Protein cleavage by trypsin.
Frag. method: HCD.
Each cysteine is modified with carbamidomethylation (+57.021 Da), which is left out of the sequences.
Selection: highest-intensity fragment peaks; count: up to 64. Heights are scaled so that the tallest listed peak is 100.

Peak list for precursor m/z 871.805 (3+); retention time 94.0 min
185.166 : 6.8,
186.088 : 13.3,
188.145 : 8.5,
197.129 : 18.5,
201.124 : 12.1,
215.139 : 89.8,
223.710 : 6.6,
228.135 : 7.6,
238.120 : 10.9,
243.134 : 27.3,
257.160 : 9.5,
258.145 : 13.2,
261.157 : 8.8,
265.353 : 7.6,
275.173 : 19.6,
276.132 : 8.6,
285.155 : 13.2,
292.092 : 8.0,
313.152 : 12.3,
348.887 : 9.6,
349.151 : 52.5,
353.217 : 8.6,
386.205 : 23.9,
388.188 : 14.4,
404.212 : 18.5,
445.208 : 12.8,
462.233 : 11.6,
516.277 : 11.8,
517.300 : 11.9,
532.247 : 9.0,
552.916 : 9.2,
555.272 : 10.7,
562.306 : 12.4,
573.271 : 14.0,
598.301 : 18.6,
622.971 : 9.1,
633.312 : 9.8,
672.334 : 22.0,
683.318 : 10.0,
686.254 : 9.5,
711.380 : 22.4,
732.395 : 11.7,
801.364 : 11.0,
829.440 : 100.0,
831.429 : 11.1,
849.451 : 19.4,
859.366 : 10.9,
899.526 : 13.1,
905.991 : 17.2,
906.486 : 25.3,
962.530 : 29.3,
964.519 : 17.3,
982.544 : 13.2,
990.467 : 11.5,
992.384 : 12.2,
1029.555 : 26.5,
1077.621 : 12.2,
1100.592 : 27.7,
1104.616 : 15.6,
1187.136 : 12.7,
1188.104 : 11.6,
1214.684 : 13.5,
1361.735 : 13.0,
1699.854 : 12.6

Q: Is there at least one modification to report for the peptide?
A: None to report.

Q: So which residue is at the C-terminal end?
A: It is lysine (K).

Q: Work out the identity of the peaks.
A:
y2: 275.17
y3: 404.21
y4: 517.30
y7: 732.40
y8: 829.44
y10: 1029.56
y11: 1100.59
y16(2+): 849.45
y17(2+): 905.99
y18(2+): 962.53
y21(2+): 1104.62
b2: 243.13
y2-H2O: 257.16
y2-NH3: 258.15
y3-H2O: 386.21
b3-H2O: 388.19
b4-H2O: 445.21
b5-H2O: 573.27
b6-H2O: 672.33
a2: 215.14
GQ internal: 186.09
SL internal: 201.12
QV internal: 228.14
GQV internal: 285.16
PGSA internal: 313.15
YGQ internal: 349.15
LYGQ internal: 462.23
y17(2+) 13C: 906.49

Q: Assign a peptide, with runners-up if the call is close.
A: ELYGQVIIAFEHLASLPGSAIEQK (prob. 0.99)